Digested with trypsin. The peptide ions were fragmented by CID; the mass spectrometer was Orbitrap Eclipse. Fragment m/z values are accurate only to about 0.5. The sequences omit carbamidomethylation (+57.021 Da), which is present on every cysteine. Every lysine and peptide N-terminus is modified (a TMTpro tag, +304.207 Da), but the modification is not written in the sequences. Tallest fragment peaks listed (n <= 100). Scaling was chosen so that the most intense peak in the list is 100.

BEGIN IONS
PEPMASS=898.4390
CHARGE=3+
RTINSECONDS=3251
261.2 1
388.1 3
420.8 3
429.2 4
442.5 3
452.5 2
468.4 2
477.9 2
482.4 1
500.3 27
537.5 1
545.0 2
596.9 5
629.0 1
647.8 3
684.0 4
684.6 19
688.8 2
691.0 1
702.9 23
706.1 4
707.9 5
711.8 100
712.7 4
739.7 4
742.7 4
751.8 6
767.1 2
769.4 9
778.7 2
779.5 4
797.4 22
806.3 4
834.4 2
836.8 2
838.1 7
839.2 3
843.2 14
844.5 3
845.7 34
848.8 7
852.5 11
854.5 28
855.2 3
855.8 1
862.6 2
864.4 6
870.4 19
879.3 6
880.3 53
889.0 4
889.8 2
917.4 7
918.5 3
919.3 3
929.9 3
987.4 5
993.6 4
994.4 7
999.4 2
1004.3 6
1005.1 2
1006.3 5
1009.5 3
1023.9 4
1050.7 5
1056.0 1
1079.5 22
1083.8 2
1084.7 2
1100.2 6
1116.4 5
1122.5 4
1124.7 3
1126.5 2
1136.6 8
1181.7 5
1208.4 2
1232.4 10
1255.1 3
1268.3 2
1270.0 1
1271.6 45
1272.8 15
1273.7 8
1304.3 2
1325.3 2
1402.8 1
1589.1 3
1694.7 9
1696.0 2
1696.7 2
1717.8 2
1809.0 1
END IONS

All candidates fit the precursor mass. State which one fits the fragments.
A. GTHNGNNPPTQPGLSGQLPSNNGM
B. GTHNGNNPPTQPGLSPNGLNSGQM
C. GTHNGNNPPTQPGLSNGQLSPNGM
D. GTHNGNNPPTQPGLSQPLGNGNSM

GTHNGNNPPTQPGLSPNGLNSGQM, listed as B. Count the b and y ions that match: 14 for A, 19 for B, 14 for C and 14 for D.

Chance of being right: 99%
Annotation:
* 500.3 = b7(2+)
* 647.8 = b10(2+)
* 702.9 = b11-18(2+)
* 706.1 = y7
* 711.8 = b11(2+)
* 845.7 = b14(2+)
* 880.3 = b15-18(2+) or b15-17(2+)
* 889.0 = b15(2+)
* 917.4 = y9
* 918.5 = y9 iso1
* 987.4 = y10-17
* 994.4 = b17(2+)
* 999.4 = b7
* 1004.3 = y10
* 1079.5 = b19(2+) or b8-17
* 1136.6 = b20(2+)
* 1271.6 = y13
* 1272.8 = b23(2+)
* 1694.7 = y17